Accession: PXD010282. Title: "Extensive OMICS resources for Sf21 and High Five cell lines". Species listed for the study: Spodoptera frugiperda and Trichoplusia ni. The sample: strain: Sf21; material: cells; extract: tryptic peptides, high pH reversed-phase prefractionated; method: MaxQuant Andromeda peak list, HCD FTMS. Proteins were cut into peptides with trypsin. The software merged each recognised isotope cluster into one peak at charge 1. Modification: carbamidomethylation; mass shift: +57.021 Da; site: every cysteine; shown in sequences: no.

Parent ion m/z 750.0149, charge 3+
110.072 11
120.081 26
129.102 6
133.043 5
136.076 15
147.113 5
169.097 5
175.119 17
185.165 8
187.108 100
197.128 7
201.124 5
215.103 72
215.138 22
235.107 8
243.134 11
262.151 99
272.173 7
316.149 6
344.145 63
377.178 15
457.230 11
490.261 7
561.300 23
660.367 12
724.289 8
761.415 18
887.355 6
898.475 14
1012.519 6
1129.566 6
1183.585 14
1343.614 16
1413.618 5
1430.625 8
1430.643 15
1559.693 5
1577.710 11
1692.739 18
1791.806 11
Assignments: 110.072 is immonium H; 120.081 is immonium F; 133.043 is immonium C(cam); 175.119 is y(1); 187.108 is a(2); 201.124 is internal-TV; 215.103 is b(2); 215.138 is internal-EI-CO; 235.107 is internal-FS; 243.134 is internal-EI; 262.151 is y(2); 316.149 is a(3); 344.145 is b(3); 377.178 is y(3); 457.230 is b(4); 490.261 is y(4); 561.300 is y(5); 660.367 is y(6); 761.415 is y(7); 898.475 is y(8); 1012.519 is y(9); 1183.585 is y(11); 1343.614 is y(12); 1413.618 is y(13)-NH3; 1430.643 is y(13); 1559.693 is y(14)-H2O; 1577.710 is y(14); 1692.739 is y(15); 1791.806 is y(16)
Proposed sequence: DVEIVDFSCGNNHTVAIDSR
Probability correct: 99%
Theoretical neutral mass: 2247.0226 Da | Precursor mass error: +0.1 ppm | Share of listed intensity explained: 89% | Bond coverage: 17 of 19 | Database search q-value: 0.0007 | Protein match: Protein RCC2 homolog (LOC118279904, A0A9R0ERM9) | Protein's organism: Spodoptera frugiperda | Residues the ladder does not order: D1-V2, G10-N11